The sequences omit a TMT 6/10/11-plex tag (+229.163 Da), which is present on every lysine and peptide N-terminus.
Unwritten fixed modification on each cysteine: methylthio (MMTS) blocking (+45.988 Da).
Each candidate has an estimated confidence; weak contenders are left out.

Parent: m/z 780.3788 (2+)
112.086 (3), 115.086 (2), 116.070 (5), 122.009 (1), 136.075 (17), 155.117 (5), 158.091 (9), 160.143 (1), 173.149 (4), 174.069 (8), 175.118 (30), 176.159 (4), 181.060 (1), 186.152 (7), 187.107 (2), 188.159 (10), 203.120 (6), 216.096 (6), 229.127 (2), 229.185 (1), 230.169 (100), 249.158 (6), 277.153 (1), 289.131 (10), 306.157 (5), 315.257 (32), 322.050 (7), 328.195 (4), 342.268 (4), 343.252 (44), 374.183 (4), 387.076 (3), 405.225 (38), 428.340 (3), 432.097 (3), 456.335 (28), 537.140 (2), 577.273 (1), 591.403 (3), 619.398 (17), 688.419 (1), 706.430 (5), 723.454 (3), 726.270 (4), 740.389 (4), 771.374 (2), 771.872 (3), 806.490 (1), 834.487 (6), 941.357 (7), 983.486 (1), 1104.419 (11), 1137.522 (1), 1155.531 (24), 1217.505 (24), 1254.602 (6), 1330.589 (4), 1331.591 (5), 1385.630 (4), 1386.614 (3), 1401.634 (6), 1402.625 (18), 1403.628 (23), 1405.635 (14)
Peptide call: ILYSQCGDVMR [high, 99%]
Matched intensity: 74%
Bond coverage: 9 of 10
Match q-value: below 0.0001
Neutral mass: 1558.743 Da
Annotated peaks:
  175.118 y_1
  306.157 y_2
  405.225 y_3
  577.273 y_5
  726.270 y_6
  941.357 y_8
  1104.419 y_9
  1217.505 y_10
  343.252 b_1
  456.335 b_2
  619.398 b_3
  706.430 b_4
  834.487 b_5
  983.486 b_6
  1155.531 b_8
  1254.602 b_9
  1385.630 b_10
  158.091 y_1-NH3
  289.131 y_2-NH3
  688.419 b_4-H2O
  1137.522 b_8-H2O
  315.257 a_1
  428.340 a_2
  591.403 a_3
  806.490 a_5
  771.374 p-H2O++
  771.872 p-NH3++
  216.096 int(SQ)
  249.158 int(LY-CO)
  277.153 int(LY)
  322.050 int(CGD)
  112.086 Imm-R-NH3
  136.075 Imm-Y
  230.169 cleaved tag

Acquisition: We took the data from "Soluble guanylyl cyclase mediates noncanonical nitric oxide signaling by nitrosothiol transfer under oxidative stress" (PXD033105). Species listed for the study: Mus musculus and Rattus norvegicus. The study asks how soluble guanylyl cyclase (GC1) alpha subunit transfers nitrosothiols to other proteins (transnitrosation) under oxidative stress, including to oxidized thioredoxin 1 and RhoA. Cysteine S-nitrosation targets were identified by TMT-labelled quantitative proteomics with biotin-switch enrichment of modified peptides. For digestion, trypsin was used. The instrument used was Q Exactive HF.